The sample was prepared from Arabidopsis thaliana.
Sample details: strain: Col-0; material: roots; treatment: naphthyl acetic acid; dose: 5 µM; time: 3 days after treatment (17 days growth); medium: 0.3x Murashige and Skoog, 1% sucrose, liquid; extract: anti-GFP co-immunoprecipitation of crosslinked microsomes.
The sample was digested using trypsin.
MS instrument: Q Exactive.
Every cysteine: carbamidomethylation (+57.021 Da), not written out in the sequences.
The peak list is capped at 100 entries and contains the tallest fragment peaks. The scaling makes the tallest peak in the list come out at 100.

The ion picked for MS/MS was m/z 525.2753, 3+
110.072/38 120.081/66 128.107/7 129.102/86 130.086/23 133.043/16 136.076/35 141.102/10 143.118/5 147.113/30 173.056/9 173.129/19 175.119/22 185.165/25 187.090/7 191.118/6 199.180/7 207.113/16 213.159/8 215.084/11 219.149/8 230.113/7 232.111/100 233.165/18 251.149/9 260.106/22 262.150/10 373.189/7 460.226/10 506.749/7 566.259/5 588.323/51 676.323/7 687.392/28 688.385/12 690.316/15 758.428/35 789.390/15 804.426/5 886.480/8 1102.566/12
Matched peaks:
147.113: y1
588.323: y5
687.392: y6
758.428: y7
886.480: y8
1102.566: y10
260.106: b2
373.189: b3
129.102: y1-H2O
130.086: y1-NH3
133.043: a1
232.111: a2
Matches: {"CVLVDTQAVGNNRK": "99%"}
Modifications: only the fixed ones; Theoretical neutral mass: 1572.8042 Da; Mass error: -0.1 ppm; Matched intensity: 50%; Backbone bonds with an ion: 8 of 13; Observed mass: 1572.804 Da; Order not shown by the fragments: C1-V2, D5-T6, G10-R13